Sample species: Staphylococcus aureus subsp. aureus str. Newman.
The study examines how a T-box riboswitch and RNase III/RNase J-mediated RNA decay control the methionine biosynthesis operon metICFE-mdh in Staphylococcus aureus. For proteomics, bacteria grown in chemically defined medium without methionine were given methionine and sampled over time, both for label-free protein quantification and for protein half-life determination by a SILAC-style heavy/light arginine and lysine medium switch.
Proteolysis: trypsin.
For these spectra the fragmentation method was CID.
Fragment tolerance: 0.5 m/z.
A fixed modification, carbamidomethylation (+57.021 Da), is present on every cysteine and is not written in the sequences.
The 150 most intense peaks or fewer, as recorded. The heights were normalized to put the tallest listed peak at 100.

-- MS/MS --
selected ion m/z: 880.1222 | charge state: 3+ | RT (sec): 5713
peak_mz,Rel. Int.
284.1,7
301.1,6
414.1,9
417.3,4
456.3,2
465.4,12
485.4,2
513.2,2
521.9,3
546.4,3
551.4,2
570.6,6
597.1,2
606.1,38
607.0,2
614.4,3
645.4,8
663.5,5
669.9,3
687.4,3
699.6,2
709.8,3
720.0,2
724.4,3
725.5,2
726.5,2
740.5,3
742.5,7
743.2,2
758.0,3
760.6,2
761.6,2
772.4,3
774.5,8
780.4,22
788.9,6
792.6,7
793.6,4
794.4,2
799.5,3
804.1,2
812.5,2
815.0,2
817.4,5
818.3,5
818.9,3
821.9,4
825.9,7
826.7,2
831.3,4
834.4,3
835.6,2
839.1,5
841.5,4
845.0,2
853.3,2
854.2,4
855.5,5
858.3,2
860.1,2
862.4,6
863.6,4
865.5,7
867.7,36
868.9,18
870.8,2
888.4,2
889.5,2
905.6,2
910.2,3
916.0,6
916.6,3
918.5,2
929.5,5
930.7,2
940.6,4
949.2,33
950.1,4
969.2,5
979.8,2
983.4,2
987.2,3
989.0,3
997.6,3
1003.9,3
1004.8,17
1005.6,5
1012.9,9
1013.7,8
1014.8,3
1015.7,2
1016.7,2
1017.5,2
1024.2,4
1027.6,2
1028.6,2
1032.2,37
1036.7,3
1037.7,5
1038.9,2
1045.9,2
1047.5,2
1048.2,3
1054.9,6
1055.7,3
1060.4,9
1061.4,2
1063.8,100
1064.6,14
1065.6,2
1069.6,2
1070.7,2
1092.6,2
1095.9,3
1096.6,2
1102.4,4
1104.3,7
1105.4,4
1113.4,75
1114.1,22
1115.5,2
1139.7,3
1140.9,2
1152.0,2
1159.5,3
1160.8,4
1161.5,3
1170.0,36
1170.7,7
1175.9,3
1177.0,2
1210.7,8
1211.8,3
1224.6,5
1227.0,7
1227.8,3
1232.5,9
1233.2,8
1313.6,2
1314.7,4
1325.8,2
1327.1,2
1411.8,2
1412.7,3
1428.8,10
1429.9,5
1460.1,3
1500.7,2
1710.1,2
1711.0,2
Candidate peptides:
  WNIVTQYGTHIDAPIHFVENKR (confidence 99%)
Mods: none; Share of listed intensity explained: 50%; Cleavages seen: 16 of 21; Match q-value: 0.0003; Protein's organism: Staphylococcus aureus; Observed mass: 2637.345 Da; Residues whose order the peaks leave open: W1-N2, T9-I11, P14-I15, N20-K21
Peak assignments:
301.1: b2
414.1: b3
417.3: y3
465.4: y7++
546.4: y4
606.1: y10++
614.4: b5
645.4: y5
663.5: y11++
742.5: b6
780.4: y20+++
792.6: y6
793.6: y6 M+1
839.1: y14++
867.7: y15++
905.6: b7
929.5: y7
930.7: y7 M+1
949.2: y16++
1012.9: y17++
1063.8: y18++
1113.4: y19++
1139.7: y9
1170.0: y20++
1210.7: y10
1211.8: y10 M+1
1232.5: b21++
1313.6: b11
1325.8: y11
1428.8: b12
1429.9: b12 M+1